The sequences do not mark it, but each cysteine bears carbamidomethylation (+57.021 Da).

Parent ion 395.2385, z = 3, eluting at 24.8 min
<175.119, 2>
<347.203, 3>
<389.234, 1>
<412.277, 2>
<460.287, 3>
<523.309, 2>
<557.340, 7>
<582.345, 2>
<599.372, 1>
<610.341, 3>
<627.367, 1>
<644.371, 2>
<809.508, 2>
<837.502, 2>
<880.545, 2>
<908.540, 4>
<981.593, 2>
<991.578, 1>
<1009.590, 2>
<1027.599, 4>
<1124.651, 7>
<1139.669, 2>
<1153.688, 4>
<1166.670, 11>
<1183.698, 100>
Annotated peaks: y1 = 175.119; y3 = 347.203; precursor-18(3+) = 389.234; b3 = 412.277; y4 = 460.287; b4-17 = 523.309; y5 = 557.340; a5 = 599.372; b5-17 = 610.341; b5 = 627.367; y6 = 644.371; a7 = 809.508; b7 = 837.502; a8 = 880.545; b8 = 908.540; a9 = 981.593; b9-18 = 991.578; b9 = 1009.590; y9 = 1027.599; precursor = 1183.698
Peptide: RVRQSPLATR
Confidence: 0.99
Modifications: none; Monoisotopic mass: 1182.6945 Da; Explained intensity: 85%; Cleavages seen: 8 of 9; Source protein: Peroxisomal membrane protein PEX14 (PEX14, O75381); Residues: 40-49; Protein's organism: Homo sapiens; Residues the ladder does not order: V2-R3

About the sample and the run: Origin (species): Homo sapiens. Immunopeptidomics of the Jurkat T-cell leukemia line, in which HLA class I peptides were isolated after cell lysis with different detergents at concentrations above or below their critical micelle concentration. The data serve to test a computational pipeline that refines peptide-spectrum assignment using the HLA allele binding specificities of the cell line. Sample preparation did not include digestion with a protease. MS instrument: Orbitrap Fusion Lumos.